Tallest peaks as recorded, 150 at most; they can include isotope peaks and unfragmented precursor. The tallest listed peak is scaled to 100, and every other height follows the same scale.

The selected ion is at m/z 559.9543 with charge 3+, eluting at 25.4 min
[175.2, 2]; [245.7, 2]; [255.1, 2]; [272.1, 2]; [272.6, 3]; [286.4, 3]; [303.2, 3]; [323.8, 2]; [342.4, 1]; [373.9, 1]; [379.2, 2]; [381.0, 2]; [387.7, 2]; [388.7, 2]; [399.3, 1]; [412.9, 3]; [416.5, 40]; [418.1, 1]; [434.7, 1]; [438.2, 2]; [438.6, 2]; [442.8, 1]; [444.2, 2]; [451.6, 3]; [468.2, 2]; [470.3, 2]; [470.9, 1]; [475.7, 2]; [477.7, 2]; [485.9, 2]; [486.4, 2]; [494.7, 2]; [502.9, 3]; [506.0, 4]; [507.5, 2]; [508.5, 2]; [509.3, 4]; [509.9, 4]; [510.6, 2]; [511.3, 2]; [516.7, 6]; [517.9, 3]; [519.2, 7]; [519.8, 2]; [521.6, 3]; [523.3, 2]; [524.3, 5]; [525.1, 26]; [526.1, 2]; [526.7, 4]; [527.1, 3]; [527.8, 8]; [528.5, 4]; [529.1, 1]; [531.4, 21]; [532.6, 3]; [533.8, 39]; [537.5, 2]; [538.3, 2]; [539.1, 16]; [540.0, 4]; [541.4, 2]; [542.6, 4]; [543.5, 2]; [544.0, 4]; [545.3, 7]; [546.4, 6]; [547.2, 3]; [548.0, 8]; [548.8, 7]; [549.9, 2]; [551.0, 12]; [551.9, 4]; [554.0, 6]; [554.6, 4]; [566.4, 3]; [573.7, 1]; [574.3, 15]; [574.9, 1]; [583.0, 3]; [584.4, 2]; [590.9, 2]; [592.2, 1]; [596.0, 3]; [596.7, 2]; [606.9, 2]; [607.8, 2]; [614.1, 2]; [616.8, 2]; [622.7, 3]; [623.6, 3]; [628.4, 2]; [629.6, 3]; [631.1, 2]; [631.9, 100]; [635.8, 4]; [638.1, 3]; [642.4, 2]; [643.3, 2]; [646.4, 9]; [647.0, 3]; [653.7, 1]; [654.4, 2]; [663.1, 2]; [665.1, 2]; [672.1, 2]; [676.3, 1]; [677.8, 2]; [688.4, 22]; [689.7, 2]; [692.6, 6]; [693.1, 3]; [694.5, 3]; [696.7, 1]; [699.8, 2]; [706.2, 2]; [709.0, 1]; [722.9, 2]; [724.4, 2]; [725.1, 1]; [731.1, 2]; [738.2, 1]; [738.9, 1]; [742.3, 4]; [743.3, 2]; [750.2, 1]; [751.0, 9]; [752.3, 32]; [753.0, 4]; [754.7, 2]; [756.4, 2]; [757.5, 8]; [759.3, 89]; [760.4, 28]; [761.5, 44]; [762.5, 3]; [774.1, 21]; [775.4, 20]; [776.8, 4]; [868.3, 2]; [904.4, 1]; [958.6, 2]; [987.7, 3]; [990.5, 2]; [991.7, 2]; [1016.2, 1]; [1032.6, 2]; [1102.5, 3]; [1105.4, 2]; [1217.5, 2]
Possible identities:
  (tmtpro)-RGQQEEDDLQR, 99%
Modified residues: a TMTpro tag on the N-terminus; Molecular formula: C61[13C]7H113N21[15N]2O26; Cleavages seen: 5 of 10; Protein match: Ankyrin repeat domain-containing protein 13D (Ankrd13d, Q6PD24); Neutral mass: 1676.841 Da; Residues whose order the peaks leave open: R1-E5, E6-D7
Peak labels: y1 (175.2), y2 (303.2), y3 (416.5), y4 (531.4), b7++ (574.3), b8++ (631.9), b3 or y5 (646.4), b9++ (688.4), b10++ (752.3), b4-NH3 (757.5), y6 (775.4)

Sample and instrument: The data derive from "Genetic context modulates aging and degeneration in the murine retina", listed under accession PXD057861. The sample analysed here came from Mus musculus. Digestion enzyme: trypsin. Measured on Orbitrap Eclipse (CID). Low-resolution MS/MS; allow 0.5 m/z on fragment masses.